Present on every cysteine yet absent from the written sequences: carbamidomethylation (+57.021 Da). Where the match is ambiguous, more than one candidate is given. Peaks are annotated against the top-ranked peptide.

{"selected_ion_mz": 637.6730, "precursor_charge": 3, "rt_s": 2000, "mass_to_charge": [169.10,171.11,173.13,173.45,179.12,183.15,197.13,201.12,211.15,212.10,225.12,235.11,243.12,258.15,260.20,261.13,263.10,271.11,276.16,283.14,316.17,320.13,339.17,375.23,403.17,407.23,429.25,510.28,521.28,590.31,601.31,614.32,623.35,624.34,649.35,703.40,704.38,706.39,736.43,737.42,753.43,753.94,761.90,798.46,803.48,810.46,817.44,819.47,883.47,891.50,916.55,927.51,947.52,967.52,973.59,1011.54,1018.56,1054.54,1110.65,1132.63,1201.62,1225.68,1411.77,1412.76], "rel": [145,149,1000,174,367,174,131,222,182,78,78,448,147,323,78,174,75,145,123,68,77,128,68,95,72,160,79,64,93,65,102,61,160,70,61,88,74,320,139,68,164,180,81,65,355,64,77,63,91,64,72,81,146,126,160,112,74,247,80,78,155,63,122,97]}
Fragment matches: 407.23: y3, 521.28: y4, 967.52: y8, 1054.54: y9, 1201.62: y10, 601.31: y10^2+, 1411.77: y12, 706.39: y12^2+, 201.12: b2, 258.15: b3, 649.35: y11-NH3^2+, 761.90: y13-H2O^2+, 173.13: a2
Interpretation: SLGLEPLFSGFNKNPYK - very likely
Theoretical neutral mass: 1909.9938 Da | Precursor error: +1.8 ppm | Share of listed intensity explained: 33% | Cleavages seen: 8 of 16 | Neutral mass: 1909.997 Da | Residues the ladder does not order: S1-L2, L4-E5, P6-L7, G10-K13, P15-K17

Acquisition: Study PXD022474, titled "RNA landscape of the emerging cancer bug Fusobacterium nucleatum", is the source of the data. The sample originates from Fusobacterium nucleatum subsp. nucleatum ATCC 23726. Recorded for this sample: strain: ATCC 23726. enzyme=trypsin. Spectra were recorded on Orbitrap Fusion using HCD fragmentation.